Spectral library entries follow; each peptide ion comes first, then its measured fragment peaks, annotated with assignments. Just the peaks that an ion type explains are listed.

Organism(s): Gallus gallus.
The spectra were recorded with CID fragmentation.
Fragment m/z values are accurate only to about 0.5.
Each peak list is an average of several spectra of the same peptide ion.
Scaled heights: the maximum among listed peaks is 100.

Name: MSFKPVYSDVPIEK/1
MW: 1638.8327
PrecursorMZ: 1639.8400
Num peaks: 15
787.4 6 y7
853.5 11 b7
940.5 7 b8
950.6 10 y8
1055.5 39 b9
1136.5 22 b10-H2O
1137.6 4 b10-H2O isotope
1146.6 36 y10
1154.5 100 b10
1274.7 8 y11
1275.7 4 y11 isotope
1364.6 12 b12
1421.9 11 y12
1493.7 53 b13
1621.8 73 prec-H2O
How sure: 0.99

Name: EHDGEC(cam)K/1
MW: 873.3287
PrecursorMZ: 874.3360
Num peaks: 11
307.2 3 y2
364.2 1 b3-H2O
493.3 11 y4
550.2 8 b5-H2O
568.3 4 b5
608.3 7 y5
710.2 6 b6-H2O
728.3 8 b6
745.3 6 y6
746.3 2 y6 isotope
856.3 100 prec-H2O
How sure: 0.99